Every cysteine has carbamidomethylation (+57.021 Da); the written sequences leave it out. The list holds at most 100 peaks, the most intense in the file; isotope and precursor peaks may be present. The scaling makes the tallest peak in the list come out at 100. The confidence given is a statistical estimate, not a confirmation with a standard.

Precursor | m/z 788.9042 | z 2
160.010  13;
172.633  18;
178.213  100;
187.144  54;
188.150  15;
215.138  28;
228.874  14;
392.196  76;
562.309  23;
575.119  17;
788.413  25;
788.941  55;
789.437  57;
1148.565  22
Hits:
1. TLSQLSQQEGIK[GG]M (confidence 90%)
PTMs: a diglycine remnant of ubiquitin on K12
Chemical formula: C65H113N19O24S
Error: +0.8 ppm
Matched intensity: 35%
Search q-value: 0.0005
From protein: TGF-beta receptor type-1 (TGFBR1, P36897)
Location: 491-503
Organism: Homo sapiens
Neutral mass: 1575.794 Da
Peaks accounted for:
187.144 a2
215.138 b2
392.196 y2
562.309 y4

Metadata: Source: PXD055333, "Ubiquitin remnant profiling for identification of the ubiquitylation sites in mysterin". The sample comes from Homo sapiens. Recorded for this sample: strain: HEK293T; material: cells; genotype: mysterin RING finger and ATPase mutant (H4014N/K2426A/K2775A) overexpression; extract: K-ε-GG ubiquitin remnant peptide enrichment. The protease here was trypsin. The instrument in this experiment was Orbitrap Fusion Lumos; ions were fragmented by HCD.